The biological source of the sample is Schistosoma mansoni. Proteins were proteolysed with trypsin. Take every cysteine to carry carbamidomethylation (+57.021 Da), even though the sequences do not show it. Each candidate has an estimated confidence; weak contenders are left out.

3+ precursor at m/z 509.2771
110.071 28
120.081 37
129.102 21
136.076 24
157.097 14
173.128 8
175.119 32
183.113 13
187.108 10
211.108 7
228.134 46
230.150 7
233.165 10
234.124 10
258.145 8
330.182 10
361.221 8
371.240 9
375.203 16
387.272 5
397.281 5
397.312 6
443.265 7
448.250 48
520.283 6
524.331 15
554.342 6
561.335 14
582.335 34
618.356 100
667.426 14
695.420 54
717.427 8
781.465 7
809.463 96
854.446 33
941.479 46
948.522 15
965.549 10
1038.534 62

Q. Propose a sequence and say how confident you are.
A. LNFIPSSNEHLVR
Chance of being right: 0.99
Other possibilities: none

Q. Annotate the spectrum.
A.
175.119 y1 +R
387.272 y3 +LV
524.331 y4 +H
854.446 y7 +SNE
941.479 y8 +S
1038.534 y9 +P
228.134 b2 +LN
375.203 b3 +F
211.108 b2-NH3
110.071 imm. H
120.081 imm. F

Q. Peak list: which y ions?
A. y1, y3, y4, y7, y8 and y9.

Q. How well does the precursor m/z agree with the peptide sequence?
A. With a calculated m/z of 509.2756, the error comes to +3.0 ppm.

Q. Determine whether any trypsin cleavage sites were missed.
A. No missed sites.